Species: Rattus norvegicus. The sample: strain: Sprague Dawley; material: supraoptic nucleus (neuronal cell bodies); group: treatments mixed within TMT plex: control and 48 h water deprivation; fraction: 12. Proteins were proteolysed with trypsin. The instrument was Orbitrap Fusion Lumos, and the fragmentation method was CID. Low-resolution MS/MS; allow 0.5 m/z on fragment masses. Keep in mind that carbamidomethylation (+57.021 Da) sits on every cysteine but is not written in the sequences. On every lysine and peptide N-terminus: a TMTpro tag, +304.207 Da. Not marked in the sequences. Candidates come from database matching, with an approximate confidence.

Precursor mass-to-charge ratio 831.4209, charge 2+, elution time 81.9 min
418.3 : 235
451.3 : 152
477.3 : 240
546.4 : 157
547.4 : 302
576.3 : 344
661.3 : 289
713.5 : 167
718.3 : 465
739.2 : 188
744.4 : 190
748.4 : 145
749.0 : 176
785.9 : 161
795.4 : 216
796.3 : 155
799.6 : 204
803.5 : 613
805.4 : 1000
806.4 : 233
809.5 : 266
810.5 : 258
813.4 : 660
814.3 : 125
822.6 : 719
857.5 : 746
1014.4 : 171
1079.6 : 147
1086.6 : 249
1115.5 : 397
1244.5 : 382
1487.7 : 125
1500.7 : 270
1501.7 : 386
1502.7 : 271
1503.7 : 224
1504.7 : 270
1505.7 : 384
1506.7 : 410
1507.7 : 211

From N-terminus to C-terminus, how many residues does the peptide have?
11 residues long.

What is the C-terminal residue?
Arginine, written R.

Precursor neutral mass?
The calculation (m/z − 1.00728) × 2 returns 1660.827 Da.

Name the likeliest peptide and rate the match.
  LETGTCIYMNR | 99%

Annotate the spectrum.
418.3: b1 | 547.4: b2 | 822.6: parent-H2O²⁺ | 1014.4: y8 | 1079.6: b7 | 1115.5: y9 | 1244.5: y10 | 1487.7: b10

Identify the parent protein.
Clathrin heavy chain 1 (Cltc, P11442), residues 287 to 297.

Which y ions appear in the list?
y8, y9 and y10.

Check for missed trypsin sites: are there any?
The peptide contains none.